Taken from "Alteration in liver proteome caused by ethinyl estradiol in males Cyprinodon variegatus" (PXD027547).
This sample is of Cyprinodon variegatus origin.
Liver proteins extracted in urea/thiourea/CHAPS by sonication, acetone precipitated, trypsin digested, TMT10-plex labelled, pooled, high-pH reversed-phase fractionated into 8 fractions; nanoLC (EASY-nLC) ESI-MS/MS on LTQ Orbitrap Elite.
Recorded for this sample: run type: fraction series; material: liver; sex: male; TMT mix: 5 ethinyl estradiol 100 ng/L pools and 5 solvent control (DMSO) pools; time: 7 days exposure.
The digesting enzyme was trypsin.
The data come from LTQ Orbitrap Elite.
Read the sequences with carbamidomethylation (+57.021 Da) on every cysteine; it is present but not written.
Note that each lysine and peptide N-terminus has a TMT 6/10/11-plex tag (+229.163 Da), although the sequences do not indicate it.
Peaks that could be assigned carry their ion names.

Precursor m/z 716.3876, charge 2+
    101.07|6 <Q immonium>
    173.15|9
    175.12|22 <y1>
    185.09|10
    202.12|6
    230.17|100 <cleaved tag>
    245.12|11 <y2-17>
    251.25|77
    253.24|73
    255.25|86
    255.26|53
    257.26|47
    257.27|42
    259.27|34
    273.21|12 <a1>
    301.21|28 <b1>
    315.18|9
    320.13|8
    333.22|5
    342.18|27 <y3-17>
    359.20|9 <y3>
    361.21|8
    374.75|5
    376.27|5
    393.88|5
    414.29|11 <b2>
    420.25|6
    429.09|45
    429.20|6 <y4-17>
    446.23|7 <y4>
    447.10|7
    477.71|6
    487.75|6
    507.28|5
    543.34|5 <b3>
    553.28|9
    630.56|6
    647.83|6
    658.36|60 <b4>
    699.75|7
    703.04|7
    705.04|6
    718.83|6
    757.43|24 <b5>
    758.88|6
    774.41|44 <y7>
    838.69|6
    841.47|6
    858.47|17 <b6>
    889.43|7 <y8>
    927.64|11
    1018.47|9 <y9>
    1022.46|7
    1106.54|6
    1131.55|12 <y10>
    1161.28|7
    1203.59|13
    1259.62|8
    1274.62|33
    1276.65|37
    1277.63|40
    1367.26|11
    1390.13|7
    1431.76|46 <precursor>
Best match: AIEDVTQSPSR
Assignment confidence: 99%
Calculated monoisotopic mass: 1430.7568 Da; Explained intensity: 37%; Bonds covered: 9 of 10; Protein: Enhancer of mRNA-decapping protein 4 (A0A3Q2DT21); Protein positions: 627-637; Taxon: Cyprinodon variegatus; Residues the ladder does not order: P9-S10